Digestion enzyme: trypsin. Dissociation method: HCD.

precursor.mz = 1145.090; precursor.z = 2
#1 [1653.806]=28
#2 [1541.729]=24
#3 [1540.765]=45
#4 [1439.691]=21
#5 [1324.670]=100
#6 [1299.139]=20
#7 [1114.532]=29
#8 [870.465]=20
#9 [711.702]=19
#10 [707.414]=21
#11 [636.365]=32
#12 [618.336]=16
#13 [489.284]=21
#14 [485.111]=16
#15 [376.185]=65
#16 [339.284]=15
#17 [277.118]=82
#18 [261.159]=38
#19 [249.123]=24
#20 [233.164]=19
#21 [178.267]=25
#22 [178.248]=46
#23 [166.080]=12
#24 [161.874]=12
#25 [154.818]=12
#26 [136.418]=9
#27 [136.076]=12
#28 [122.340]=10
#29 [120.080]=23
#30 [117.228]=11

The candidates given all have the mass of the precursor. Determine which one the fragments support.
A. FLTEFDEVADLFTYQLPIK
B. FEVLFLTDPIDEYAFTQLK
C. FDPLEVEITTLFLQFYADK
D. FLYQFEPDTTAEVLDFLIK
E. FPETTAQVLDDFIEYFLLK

FEVLFLTDPIDEYAFTQLK, listed as B. The number of matched b and y ions is 1 for A, 10 for B, 0 for C, 2 for D and 0 for E.

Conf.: very high, 99%
Ions assigned: 120.080 -> immonium F | 136.076 -> immonium Y | 233.164 -> LF-CO internal | 249.123 -> a2+ | 261.159 -> LF internal | 277.118 -> b2+ | 376.185 -> b3+ | 618.336 -> b5-H2O+ | 636.365 -> y5+ | 707.414 -> y6+ | 870.465 -> y7+ | 1114.532 -> y9+ | 1324.670 -> y11+ | 1439.691 -> y12+ | 1540.765 -> y13+ | 1653.806 -> b14+